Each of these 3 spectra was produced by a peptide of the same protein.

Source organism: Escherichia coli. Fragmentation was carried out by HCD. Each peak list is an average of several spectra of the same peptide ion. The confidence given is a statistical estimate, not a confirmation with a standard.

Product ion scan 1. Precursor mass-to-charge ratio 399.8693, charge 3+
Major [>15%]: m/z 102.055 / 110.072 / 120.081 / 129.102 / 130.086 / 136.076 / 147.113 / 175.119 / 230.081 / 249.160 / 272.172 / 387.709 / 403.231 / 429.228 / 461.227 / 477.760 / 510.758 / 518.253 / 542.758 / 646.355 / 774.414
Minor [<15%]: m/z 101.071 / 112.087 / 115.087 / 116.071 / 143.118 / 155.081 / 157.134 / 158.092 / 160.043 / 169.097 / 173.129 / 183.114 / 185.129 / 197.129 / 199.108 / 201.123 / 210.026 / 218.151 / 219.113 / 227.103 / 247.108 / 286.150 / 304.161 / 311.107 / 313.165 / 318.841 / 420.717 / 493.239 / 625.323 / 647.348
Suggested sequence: IYM[+15.9949]GAKDVER
Conf.: very high
Fragment assignments:
m/z 102.055: imm E
m/z 112.087: imm R-17
m/z 136.076: imm Y
m/z 158.092: y1-17
m/z 175.119: y1
m/z 249.160: a2
m/z 286.150: y2-18
m/z 304.161: y2
m/z 311.107: int. YM[+15.9949]
m/z 387.709: y7(2+)
m/z 403.231: y3
m/z 429.228: y8-64(2+)
m/z 461.227: y8(2+)
m/z 510.758: y9-64(2+)
m/z 518.253: y4
m/z 542.758: y9(2+)
m/z 646.355: y5
m/z 647.348: y5 13C
m/z 774.414: y7

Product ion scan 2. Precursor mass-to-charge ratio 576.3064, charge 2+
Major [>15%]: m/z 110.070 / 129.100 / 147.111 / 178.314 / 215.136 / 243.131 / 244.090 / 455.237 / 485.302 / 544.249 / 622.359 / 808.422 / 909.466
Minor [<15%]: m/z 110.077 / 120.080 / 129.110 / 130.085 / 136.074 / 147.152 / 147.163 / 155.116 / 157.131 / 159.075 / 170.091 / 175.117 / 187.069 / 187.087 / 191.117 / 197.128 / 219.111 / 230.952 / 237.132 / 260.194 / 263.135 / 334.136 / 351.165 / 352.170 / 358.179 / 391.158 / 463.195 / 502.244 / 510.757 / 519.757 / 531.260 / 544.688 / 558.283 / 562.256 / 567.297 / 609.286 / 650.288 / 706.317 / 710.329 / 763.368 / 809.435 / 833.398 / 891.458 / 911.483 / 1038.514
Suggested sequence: IETGEHGAPLK
Conf.: very high
Fragment assignments:
m/z 110.070: imm H
m/z 129.100: y1-18
m/z 130.085: y1-17
m/z 147.111: y1
m/z 159.075: int. TG
m/z 187.069: int. GE
m/z 215.136: a2
m/z 243.131: b2
m/z 260.194: y2
m/z 455.237: y9(2+)
m/z 485.302: y5
m/z 510.757: y10-18(2+)
m/z 519.757: y10(2+)
m/z 567.297: precursor-18(2+)
m/z 622.359: y6
m/z 808.422: y8
m/z 809.435: y8 13C
m/z 891.458: y9-18
m/z 909.466: y9
m/z 1038.514: y10

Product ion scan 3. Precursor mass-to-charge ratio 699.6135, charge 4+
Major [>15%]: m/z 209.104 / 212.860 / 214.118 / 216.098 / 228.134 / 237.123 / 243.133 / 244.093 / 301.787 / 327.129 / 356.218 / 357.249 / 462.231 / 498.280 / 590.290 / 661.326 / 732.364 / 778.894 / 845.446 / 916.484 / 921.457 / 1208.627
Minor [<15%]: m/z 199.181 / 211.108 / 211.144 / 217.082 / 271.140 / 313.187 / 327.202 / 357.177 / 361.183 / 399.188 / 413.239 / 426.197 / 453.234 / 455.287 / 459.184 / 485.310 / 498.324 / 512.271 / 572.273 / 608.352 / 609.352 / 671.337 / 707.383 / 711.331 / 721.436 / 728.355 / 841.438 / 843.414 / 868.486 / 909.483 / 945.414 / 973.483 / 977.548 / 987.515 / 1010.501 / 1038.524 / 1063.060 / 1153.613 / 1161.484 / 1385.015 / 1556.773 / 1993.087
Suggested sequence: INETNVGLIGVEPGGHGIETGEHGAPLK
Conf.: very high
Fragment assignments:
m/z 211.108: b2-17
m/z 228.134: b2
m/z 271.140: int. NVG
m/z 357.177: b3
m/z 357.249: y3
m/z 459.184: int. NETN
m/z 485.310: y5
m/z 572.273: b5
m/z 671.337: b6
m/z 711.331: b7-17
m/z 728.355: b7
m/z 778.894: y16(2+)
m/z 841.438: b8
m/z 843.414: y17(2+)
m/z 909.483: y9
m/z 921.457: y19(2+)
m/z 1038.524: y10
m/z 1063.060: y22(2+)
m/z 1208.627: y12
m/z 1556.773: y16

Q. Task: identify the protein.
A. Tryptophan synthase beta chain (trpB, P0A879).

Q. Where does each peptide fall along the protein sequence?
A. IYMGAKDVER (132-141), INETNVGLIGVEPGGHGIETGEHGAPLK (245-272), IETGEHGAPLK (262-272).

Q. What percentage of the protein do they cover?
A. The coverage comes to 38 of 397 residues, or 10%.